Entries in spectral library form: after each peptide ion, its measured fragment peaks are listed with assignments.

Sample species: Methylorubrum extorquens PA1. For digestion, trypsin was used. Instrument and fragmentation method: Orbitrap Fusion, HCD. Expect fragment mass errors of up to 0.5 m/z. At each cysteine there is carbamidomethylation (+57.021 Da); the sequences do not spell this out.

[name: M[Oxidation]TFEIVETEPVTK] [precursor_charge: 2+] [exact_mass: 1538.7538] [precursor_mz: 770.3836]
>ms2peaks
m/z=120.06; relInt=138
m/z=136.14; relInt=370
m/z=159.06; relInt=470
m/z=159.98; relInt=252
m/z=173.10; relInt=284
m/z=175.11; relInt=295
m/z=197.34; relInt=223
m/z=201.11; relInt=123
m/z=213.25; relInt=168
m/z=221.05; relInt=253
m/z=230.20; relInt=176
m/z=248.17; relInt=183; id=y2
m/z=249.15; relInt=872; id=b2
m/z=256.26; relInt=214
m/z=259.12; relInt=145
m/z=260.20; relInt=109
m/z=272.20; relInt=416
m/z=277.11; relInt=212
m/z=328.25; relInt=149
m/z=332.22; relInt=204
m/z=344.20; relInt=112
m/z=350.04; relInt=149
m/z=352.14; relInt=230
m/z=359.19; relInt=374
m/z=360.04; relInt=293
m/z=362.42; relInt=265
m/z=369.35; relInt=484
m/z=371.07; relInt=116
m/z=378.20; relInt=226; id=b3-18
m/z=396.22; relInt=451; id=b3
m/z=397.12; relInt=111; id=b3 13C
m/z=400.25; relInt=134
m/z=426.43; relInt=209; id=y4-18
m/z=433.17; relInt=155
m/z=441.37; relInt=115
m/z=444.40; relInt=760; id=y4
m/z=446.59; relInt=130
m/z=451.31; relInt=125
m/z=458.34; relInt=196
m/z=459.44; relInt=144
m/z=466.35; relInt=999
m/z=467.32; relInt=161
m/z=498.52; relInt=107
m/z=501.71; relInt=236
m/z=508.25; relInt=120
m/z=512.87; relInt=158
m/z=525.28; relInt=595; id=b4
m/z=532.90; relInt=181
m/z=572.20; relInt=115
m/z=573.29; relInt=199; id=y5 or y10^2+
m/z=578.55; relInt=116
m/z=584.07; relInt=109
m/z=585.43; relInt=134
m/z=600.29; relInt=169
m/z=603.46; relInt=413
m/z=614.44; relInt=120
m/z=619.03; relInt=148
m/z=627.71; relInt=174
m/z=628.77; relInt=165
m/z=638.43; relInt=195; id=b5
m/z=642.62; relInt=150
m/z=652.34; relInt=124
m/z=657.85; relInt=119
m/z=659.41; relInt=116
m/z=674.54; relInt=326; id=y6
m/z=683.85; relInt=165
m/z=688.82; relInt=151
m/z=714.29; relInt=150
m/z=718.68; relInt=112
m/z=753.61; relInt=115
m/z=761.94; relInt=268
m/z=762.87; relInt=143
m/z=793.97; relInt=172
m/z=803.74; relInt=556; id=y7
m/z=817.62; relInt=130
m/z=840.00; relInt=152
m/z=872.62; relInt=112
m/z=892.19; relInt=115
m/z=902.66; relInt=621; id=y8
m/z=903.61; relInt=178; id=y8 13C
m/z=907.37; relInt=152
m/z=930.12; relInt=177
m/z=937.47; relInt=155
m/z=938.49; relInt=311
m/z=953.16; relInt=219
m/z=974.48; relInt=128
m/z=982.08; relInt=136
m/z=987.31; relInt=122
m/z=1015.75; relInt=501; id=y9
m/z=1016.78; relInt=155; id=y9 13C
m/z=1045.55; relInt=160
m/z=1066.66; relInt=152
m/z=1070.09; relInt=145
m/z=1079.50; relInt=116
m/z=1104.31; relInt=227
m/z=1126.81; relInt=115
m/z=1144.96; relInt=506; id=y10
m/z=1145.63; relInt=141
m/z=1180.63; relInt=126
m/z=1291.75; relInt=125; id=y11
END
Confidence in the match: 99%

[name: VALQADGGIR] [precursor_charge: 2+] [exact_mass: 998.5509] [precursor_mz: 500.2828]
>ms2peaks
m/z=120.09; relInt=999
m/z=121.06; relInt=31
m/z=129.07; relInt=97
m/z=131.15; relInt=116
m/z=141.04; relInt=28
m/z=143.12; relInt=323; id=a2
m/z=147.11; relInt=63
m/z=157.07; relInt=130; id=y1-18
m/z=158.10; relInt=35
m/z=159.02; relInt=49
m/z=171.07; relInt=569; id=b2
m/z=172.16; relInt=27
m/z=175.10; relInt=72; id=y1
m/z=183.14; relInt=30
m/z=185.16; relInt=78
m/z=187.10; relInt=42
m/z=191.09; relInt=425
m/z=199.17; relInt=80
m/z=214.06; relInt=40
m/z=219.10; relInt=276
m/z=225.18; relInt=44
m/z=228.18; relInt=37
m/z=235.09; relInt=27
m/z=239.14; relInt=74
m/z=242.14; relInt=275
m/z=247.07; relInt=30
m/z=258.21; relInt=33
m/z=267.07; relInt=30
m/z=276.03; relInt=66
m/z=284.17; relInt=99; id=b3
m/z=301.22; relInt=65
m/z=313.20; relInt=78
m/z=315.17; relInt=30
m/z=331.62; relInt=34
m/z=333.26; relInt=154
m/z=334.28; relInt=104
m/z=345.20; relInt=29; id=y3
m/z=349.81; relInt=266
m/z=351.33; relInt=30
m/z=358.83; relInt=88; id=y7^2+
m/z=376.28; relInt=46
m/z=378.99; relInt=26
m/z=384.26; relInt=44
m/z=385.43; relInt=59
m/z=398.24; relInt=29
m/z=402.21; relInt=341; id=y4
m/z=403.28; relInt=92; id=y4 13C
m/z=406.78; relInt=53
m/z=412.30; relInt=48; id=b4
m/z=415.42; relInt=191; id=y8^2+
m/z=422.42; relInt=81
m/z=428.39; relInt=26
m/z=431.58; relInt=37
m/z=432.26; relInt=116
m/z=433.46; relInt=39
m/z=439.53; relInt=31
m/z=455.45; relInt=28
m/z=458.38; relInt=31
m/z=468.36; relInt=65
m/z=476.82; relInt=43
m/z=482.55; relInt=49
m/z=491.73; relInt=62
m/z=495.95; relInt=31
m/z=503.37; relInt=74
m/z=504.67; relInt=53
m/z=511.34; relInt=28
m/z=517.41; relInt=269; id=y5
m/z=536.61; relInt=67
m/z=571.44; relInt=44; id=y6-17
m/z=588.45; relInt=892; id=y6
m/z=589.39; relInt=122; id=y6 13C
m/z=590.26; relInt=28
m/z=600.87; relInt=40
m/z=610.55; relInt=43
m/z=628.55; relInt=27
m/z=636.94; relInt=34
m/z=646.59; relInt=100
m/z=650.50; relInt=41
m/z=651.84; relInt=43
m/z=658.05; relInt=122
m/z=666.52; relInt=95
m/z=695.44; relInt=51; id=b8-17
m/z=698.10; relInt=31
m/z=699.00; relInt=28
m/z=699.70; relInt=193
m/z=700.74; relInt=27
m/z=716.48; relInt=455; id=y7
m/z=717.47; relInt=69; id=y7 13C
m/z=759.57; relInt=44
m/z=765.39; relInt=37
m/z=774.40; relInt=44
m/z=781.54; relInt=241
m/z=782.63; relInt=112
m/z=829.67; relInt=258; id=y8
m/z=830.57; relInt=94; id=y8 13C
m/z=852.54; relInt=110
m/z=853.69; relInt=31
m/z=862.59; relInt=44
m/z=899.59; relInt=31
m/z=900.68; relInt=71; id=y9
END
Confidence in the match: 99%

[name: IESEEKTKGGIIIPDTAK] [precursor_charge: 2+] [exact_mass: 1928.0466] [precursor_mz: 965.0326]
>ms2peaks
m/z=136.11; relInt=97
m/z=175.12; relInt=79
m/z=200.09; relInt=95
m/z=215.18; relInt=109; id=a2
m/z=226.06; relInt=234
m/z=243.08; relInt=102
m/z=289.28; relInt=90
m/z=291.13; relInt=136
m/z=292.05; relInt=85
m/z=297.19; relInt=181
m/z=314.20; relInt=80
m/z=319.24; relInt=306; id=y3
m/z=330.14; relInt=118; id=b3
m/z=337.10; relInt=145
m/z=342.26; relInt=86
m/z=368.25; relInt=83
m/z=385.29; relInt=85
m/z=390.30; relInt=127
m/z=392.28; relInt=398
m/z=437.29; relInt=242
m/z=443.32; relInt=110
m/z=455.29; relInt=146
m/z=477.38; relInt=195
m/z=478.23; relInt=77
m/z=497.28; relInt=91
m/z=508.28; relInt=158
m/z=513.50; relInt=96
m/z=523.59; relInt=88
m/z=525.10; relInt=77
m/z=526.36; relInt=109
m/z=531.38; relInt=999; id=y5
m/z=532.44; relInt=92; id=y5 13C
m/z=544.40; relInt=93
m/z=548.47; relInt=271
m/z=556.57; relInt=114
m/z=570.16; relInt=130
m/z=574.44; relInt=91
m/z=602.69; relInt=190
m/z=613.52; relInt=77
m/z=619.49; relInt=228
m/z=636.52; relInt=422
m/z=637.52; relInt=122
m/z=639.47; relInt=83
m/z=644.65; relInt=144
m/z=654.53; relInt=92
m/z=671.48; relInt=100
m/z=673.36; relInt=190
m/z=682.56; relInt=102
m/z=690.45; relInt=273
m/z=693.34; relInt=117
m/z=708.29; relInt=83
m/z=717.09; relInt=123
m/z=725.41; relInt=122
m/z=726.53; relInt=100
m/z=727.36; relInt=113
m/z=744.41; relInt=109
m/z=751.40; relInt=137
m/z=753.45; relInt=96
m/z=761.19; relInt=78
m/z=769.32; relInt=125
m/z=778.85; relInt=90
m/z=786.67; relInt=170
m/z=801.48; relInt=90
m/z=817.60; relInt=136; id=b7
m/z=836.67; relInt=80
m/z=844.11; relInt=363; id=y16^2+
m/z=849.22; relInt=136
m/z=849.99; relInt=94
m/z=851.34; relInt=238
m/z=856.90; relInt=80
m/z=876.73; relInt=219
m/z=877.60; relInt=170
m/z=882.41; relInt=103
m/z=885.82; relInt=989
m/z=886.63; relInt=447
m/z=890.44; relInt=173
m/z=892.49; relInt=196
m/z=900.85; relInt=78
m/z=901.64; relInt=83
m/z=903.86; relInt=106
m/z=921.41; relInt=169
m/z=929.47; relInt=138
m/z=945.76; relInt=101; id=b8
m/z=947.42; relInt=379
m/z=955.81; relInt=281
m/z=956.72; relInt=197
m/z=984.72; relInt=197; id=y10
m/z=1004.67; relInt=91
m/z=1075.70; relInt=292
m/z=1076.80; relInt=96
m/z=1203.68; relInt=78
m/z=1213.88; relInt=222; id=y12
m/z=1274.70; relInt=157
m/z=1275.80; relInt=118
m/z=1285.90; relInt=162; id=b12
m/z=1341.94; relInt=91; id=y13
m/z=1398.95; relInt=643; id=b13
m/z=1399.92; relInt=207; id=b13 13C
m/z=1402.96; relInt=96
m/z=1546.09; relInt=77
END
Confidence in the match: 99%

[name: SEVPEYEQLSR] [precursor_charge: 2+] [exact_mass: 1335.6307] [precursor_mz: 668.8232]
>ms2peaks
m/z=126.21; relInt=22
m/z=129.30; relInt=25
m/z=136.06; relInt=27; id=Y immonium
m/z=153.98; relInt=51
m/z=171.20; relInt=47
m/z=172.05; relInt=27
m/z=175.21; relInt=42; id=y1
m/z=185.07; relInt=63
m/z=186.03; relInt=20
m/z=189.24; relInt=125; id=a2
m/z=199.17; relInt=151; id=b2-18
m/z=200.07; relInt=21
m/z=203.17; relInt=19
m/z=217.08; relInt=529; id=b2
m/z=218.06; relInt=27
m/z=227.04; relInt=94
m/z=235.13; relInt=33
m/z=245.77; relInt=28
m/z=263.10; relInt=26
m/z=269.16; relInt=22
m/z=277.05; relInt=30
m/z=283.60; relInt=52
m/z=285.29; relInt=18
m/z=313.29; relInt=20
m/z=316.28; relInt=76; id=b3
m/z=321.24; relInt=22
m/z=323.58; relInt=23
m/z=331.16; relInt=40
m/z=333.37; relInt=21
m/z=356.09; relInt=21
m/z=357.33; relInt=20
m/z=358.78; relInt=39
m/z=375.41; relInt=20; id=y3
m/z=395.38; relInt=18
m/z=412.98; relInt=40
m/z=414.97; relInt=26
m/z=417.50; relInt=22
m/z=424.34; relInt=17
m/z=425.49; relInt=29
m/z=432.73; relInt=25
m/z=435.28; relInt=31
m/z=436.17; relInt=22
m/z=458.16; relInt=23
m/z=462.39; relInt=21
m/z=474.13; relInt=40
m/z=486.31; relInt=37; id=y4-17
m/z=491.38; relInt=31
m/z=492.96; relInt=34
m/z=501.35; relInt=22
m/z=502.19; relInt=28
m/z=502.93; relInt=29
m/z=503.55; relInt=47
m/z=511.35; relInt=999; id=y8^2+
m/z=512.17; relInt=56
m/z=558.43; relInt=33
m/z=560.93; relInt=173; id=y9^2+
m/z=571.68; relInt=36
m/z=575.31; relInt=20
m/z=578.26; relInt=21
m/z=581.65; relInt=36
m/z=596.62; relInt=32
m/z=604.57; relInt=50
m/z=606.44; relInt=23
m/z=622.40; relInt=30
m/z=624.04; relInt=32
m/z=626.86; relInt=17
m/z=627.61; relInt=20
m/z=632.40; relInt=64; id=y5
m/z=633.26; relInt=18; id=y5 13C
m/z=652.20; relInt=28
m/z=660.15; relInt=56
m/z=685.34; relInt=32
m/z=703.69; relInt=20
m/z=732.59; relInt=25
m/z=741.12; relInt=19
m/z=750.44; relInt=27
m/z=762.29; relInt=30
m/z=763.49; relInt=26
m/z=785.56; relInt=24
m/z=790.45; relInt=76
m/z=791.64; relInt=46
m/z=795.51; relInt=188; id=y6
m/z=796.56; relInt=35; id=y6 13C
m/z=811.78; relInt=52
m/z=816.61; relInt=41
m/z=817.53; relInt=27
m/z=840.32; relInt=21
m/z=847.45; relInt=51
m/z=849.58; relInt=21
m/z=896.70; relInt=20
m/z=903.62; relInt=35
m/z=907.83; relInt=21
m/z=911.65; relInt=18
m/z=924.87; relInt=37
m/z=947.84; relInt=27
m/z=1016.61; relInt=21
m/z=1021.65; relInt=327; id=y8
m/z=1022.75; relInt=21; id=y8 13C
m/z=1064.59; relInt=25
m/z=1137.88; relInt=26
END
Confidence in the match: 99%

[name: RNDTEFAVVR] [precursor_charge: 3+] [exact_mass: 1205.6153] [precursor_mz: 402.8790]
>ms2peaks
m/z=120.06; relInt=999; id=F immonium
m/z=121.13; relInt=83
m/z=129.04; relInt=65
m/z=130.02; relInt=132
m/z=136.12; relInt=220; id=b2^2+
m/z=142.12; relInt=116
m/z=143.18; relInt=96
m/z=157.17; relInt=99; id=y1-18
m/z=158.10; relInt=63
m/z=159.14; relInt=72
m/z=171.10; relInt=133
m/z=173.22; relInt=50
m/z=174.99; relInt=499
m/z=176.00; relInt=67
m/z=186.11; relInt=40
m/z=187.31; relInt=36
m/z=191.29; relInt=49
m/z=199.10; relInt=84
m/z=207.09; relInt=165
m/z=209.18; relInt=36
m/z=212.56; relInt=78
m/z=217.77; relInt=34
m/z=219.03; relInt=81
m/z=220.07; relInt=43
m/z=221.13; relInt=74
m/z=225.24; relInt=38
m/z=226.34; relInt=68
m/z=227.25; relInt=61
m/z=231.21; relInt=70
m/z=235.28; relInt=85
m/z=255.41; relInt=41
m/z=257.07; relInt=140
m/z=258.22; relInt=35
m/z=267.09; relInt=36
m/z=271.27; relInt=155; id=b2
m/z=272.26; relInt=41
m/z=274.11; relInt=232
m/z=277.16; relInt=33
m/z=281.40; relInt=35
m/z=285.45; relInt=46
m/z=286.23; relInt=330
m/z=290.34; relInt=56
m/z=296.23; relInt=36; id=y5^2+
m/z=300.34; relInt=37
m/z=345.26; relInt=191
m/z=348.50; relInt=35
m/z=356.18; relInt=49
m/z=364.99; relInt=39
m/z=369.45; relInt=72
m/z=373.36; relInt=548; id=y3
m/z=374.27; relInt=103; id=y3 13C
m/z=384.22; relInt=44
m/z=386.27; relInt=288; id=b3
m/z=387.20; relInt=101; id=b3 13C
m/z=411.58; relInt=34
m/z=420.38; relInt=44
m/z=426.27; relInt=45
m/z=434.93; relInt=37
m/z=442.32; relInt=35
m/z=444.35; relInt=650; id=y4
m/z=445.52; relInt=191; id=y4 13C
m/z=446.44; relInt=66
m/z=454.23; relInt=81
m/z=455.38; relInt=42
m/z=460.92; relInt=68
m/z=461.58; relInt=83
m/z=466.21; relInt=49
m/z=469.34; relInt=185
m/z=470.30; relInt=116
m/z=474.54; relInt=101
m/z=486.66; relInt=49
m/z=487.37; relInt=246; id=b4
m/z=488.32; relInt=95; id=b4 13C
m/z=491.30; relInt=106
m/z=492.91; relInt=37
m/z=510.29; relInt=34
m/z=545.44; relInt=58
m/z=571.47; relInt=202
m/z=572.46; relInt=106
m/z=574.71; relInt=43
m/z=588.40; relInt=180
m/z=589.47; relInt=143
m/z=591.50; relInt=379; id=y5
m/z=592.46; relInt=118; id=y5 13C
m/z=600.40; relInt=37
m/z=616.47; relInt=498; id=b5
m/z=617.48; relInt=400
m/z=618.52; relInt=34
m/z=624.27; relInt=37
m/z=628.48; relInt=47
m/z=661.35; relInt=42
m/z=694.44; relInt=64
m/z=703.47; relInt=34
m/z=707.55; relInt=38
m/z=720.81; relInt=39
m/z=735.65; relInt=34
m/z=747.19; relInt=37
m/z=763.57; relInt=71
m/z=764.61; relInt=52
m/z=834.57; relInt=46
END
Confidence in the match: 99%

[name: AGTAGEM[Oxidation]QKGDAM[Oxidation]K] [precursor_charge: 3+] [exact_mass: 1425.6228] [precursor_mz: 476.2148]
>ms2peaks
m/z=129.16; relInt=256; id=b2
m/z=130.10; relInt=130
m/z=145.14; relInt=114
m/z=147.12; relInt=50; id=y1
m/z=155.11; relInt=82
m/z=167.04; relInt=53
m/z=184.06; relInt=153
m/z=185.11; relInt=55
m/z=187.02; relInt=57
m/z=212.00; relInt=184
m/z=221.11; relInt=127
m/z=223.17; relInt=231
m/z=224.17; relInt=89
m/z=225.00; relInt=52
m/z=230.15; relInt=151; id=b3
m/z=239.01; relInt=62
m/z=240.20; relInt=80
m/z=255.18; relInt=143
m/z=256.05; relInt=50
m/z=283.19; relInt=75
m/z=294.14; relInt=61; id=y2
m/z=295.20; relInt=130
m/z=298.97; relInt=80
m/z=301.24; relInt=115; id=b4
m/z=312.23; relInt=51
m/z=334.36; relInt=53
m/z=344.75; relInt=68
m/z=355.08; relInt=55
m/z=365.25; relInt=232; id=y3
m/z=366.23; relInt=64; id=y3 13C
m/z=369.04; relInt=206
m/z=370.10; relInt=79
m/z=373.59; relInt=50
m/z=378.61; relInt=50
m/z=379.94; relInt=102
m/z=382.07; relInt=79
m/z=384.15; relInt=76
m/z=397.36; relInt=57
m/z=400.29; relInt=107
m/z=401.13; relInt=53
m/z=402.27; relInt=50
m/z=403.10; relInt=73
m/z=404.07; relInt=146
m/z=406.46; relInt=174
m/z=409.37; relInt=59
m/z=410.37; relInt=85
m/z=413.23; relInt=90
m/z=414.27; relInt=87
m/z=415.27; relInt=88
m/z=416.36; relInt=55
m/z=420.07; relInt=62
m/z=421.89; relInt=215
m/z=422.68; relInt=90
m/z=425.44; relInt=521
m/z=427.62; relInt=361
m/z=428.24; relInt=74
m/z=430.17; relInt=83
m/z=434.15; relInt=98
m/z=434.97; relInt=107
m/z=438.89; relInt=69
m/z=439.89; relInt=202
m/z=440.76; relInt=144
m/z=443.16; relInt=164
m/z=444.71; relInt=57
m/z=446.77; relInt=999
m/z=447.50; relInt=141
m/z=449.22; relInt=240
m/z=457.98; relInt=228
m/z=458.97; relInt=126
m/z=461.19; relInt=112
m/z=462.28; relInt=55
m/z=470.57; relInt=357
m/z=471.44; relInt=83
m/z=487.01; relInt=53
m/z=494.65; relInt=65
m/z=499.84; relInt=103
m/z=500.84; relInt=53
m/z=523.05; relInt=168
m/z=526.36; relInt=110
m/z=531.77; relInt=390; id=b11^2+
m/z=532.44; relInt=299
m/z=535.66; relInt=273
m/z=537.41; relInt=224; id=y5
m/z=554.58; relInt=67
m/z=558.47; relInt=50
m/z=564.03; relInt=779; id=y10^2+
m/z=567.56; relInt=572; id=b12^2+
m/z=568.54; relInt=59
m/z=577.37; relInt=53
m/z=599.58; relInt=818; id=y11^2+
m/z=600.79; relInt=84
m/z=609.15; relInt=51
m/z=617.96; relInt=70
m/z=637.68; relInt=117
m/z=641.19; relInt=71
m/z=646.52; relInt=118
m/z=650.01; relInt=88; id=y12^2+
m/z=669.57; relInt=148
m/z=670.42; relInt=62
m/z=678.76; relInt=85
END
Confidence in the match: 99%